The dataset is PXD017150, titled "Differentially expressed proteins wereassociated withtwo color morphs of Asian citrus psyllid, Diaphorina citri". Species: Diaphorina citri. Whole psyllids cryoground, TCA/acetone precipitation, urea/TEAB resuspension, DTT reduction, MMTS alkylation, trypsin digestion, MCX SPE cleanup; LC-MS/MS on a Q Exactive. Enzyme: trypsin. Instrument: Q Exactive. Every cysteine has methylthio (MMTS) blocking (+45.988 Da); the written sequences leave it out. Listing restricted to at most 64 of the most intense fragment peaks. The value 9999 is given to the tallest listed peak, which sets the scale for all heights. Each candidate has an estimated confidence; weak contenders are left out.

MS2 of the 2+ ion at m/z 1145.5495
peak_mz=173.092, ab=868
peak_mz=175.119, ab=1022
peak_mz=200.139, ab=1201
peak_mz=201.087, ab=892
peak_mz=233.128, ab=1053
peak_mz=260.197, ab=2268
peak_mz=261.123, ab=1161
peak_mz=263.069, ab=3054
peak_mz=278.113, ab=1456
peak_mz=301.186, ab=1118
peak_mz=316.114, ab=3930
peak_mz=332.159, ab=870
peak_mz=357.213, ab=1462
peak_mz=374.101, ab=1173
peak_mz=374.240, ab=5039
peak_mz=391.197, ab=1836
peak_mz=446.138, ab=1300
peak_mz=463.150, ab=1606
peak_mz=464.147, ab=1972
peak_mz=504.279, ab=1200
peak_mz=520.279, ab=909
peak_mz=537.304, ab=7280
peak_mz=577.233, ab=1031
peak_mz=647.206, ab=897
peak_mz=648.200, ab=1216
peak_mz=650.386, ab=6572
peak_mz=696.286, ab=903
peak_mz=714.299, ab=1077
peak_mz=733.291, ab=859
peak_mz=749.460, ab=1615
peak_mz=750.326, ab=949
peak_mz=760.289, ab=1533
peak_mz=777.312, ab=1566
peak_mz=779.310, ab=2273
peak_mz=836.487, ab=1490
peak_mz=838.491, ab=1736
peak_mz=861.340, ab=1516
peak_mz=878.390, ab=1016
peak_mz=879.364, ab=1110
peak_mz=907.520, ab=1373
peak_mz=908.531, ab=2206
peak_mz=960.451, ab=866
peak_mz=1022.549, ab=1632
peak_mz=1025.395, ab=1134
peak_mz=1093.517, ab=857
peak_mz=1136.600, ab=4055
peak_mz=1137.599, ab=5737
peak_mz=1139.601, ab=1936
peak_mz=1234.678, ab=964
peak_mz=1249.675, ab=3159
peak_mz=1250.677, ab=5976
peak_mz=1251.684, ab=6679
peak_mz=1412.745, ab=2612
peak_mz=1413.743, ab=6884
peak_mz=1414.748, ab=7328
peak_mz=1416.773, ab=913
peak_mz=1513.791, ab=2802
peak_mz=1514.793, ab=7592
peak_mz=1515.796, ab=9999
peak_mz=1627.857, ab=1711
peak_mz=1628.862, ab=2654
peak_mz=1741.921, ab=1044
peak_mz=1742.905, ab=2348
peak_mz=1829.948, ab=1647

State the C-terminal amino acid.
Residue: lysine (K).

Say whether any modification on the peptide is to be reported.
Yes, oxidation on M4.

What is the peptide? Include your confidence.
AEDM[Oxidation]SNLTYLNDASVLYNLK
Probability: 99%
Runners-up: -

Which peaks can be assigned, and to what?
mz,ion
173.092,a2
201.087,b2
260.197,y2
316.114,b3
357.213,y3-NH3
374.240,y3
391.197,internal YLN
463.150,b4
464.147,internal DM[Oxidation]SN
504.279,internal LYNL
520.279,y4-NH3
537.304,y4
647.206,b6-NH3
650.386,y5
749.460,y6
760.289,b7-NH3
777.312,b7
836.487,y7
861.340,b8-NH3
907.520,y8
1022.549,y9
1136.600,y10
1249.675,y11
1412.745,y12
1513.791,y13

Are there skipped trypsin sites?
Zero.

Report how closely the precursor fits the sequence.
The error is +0.4 ppm, given a calculated m/z of 1145.5490.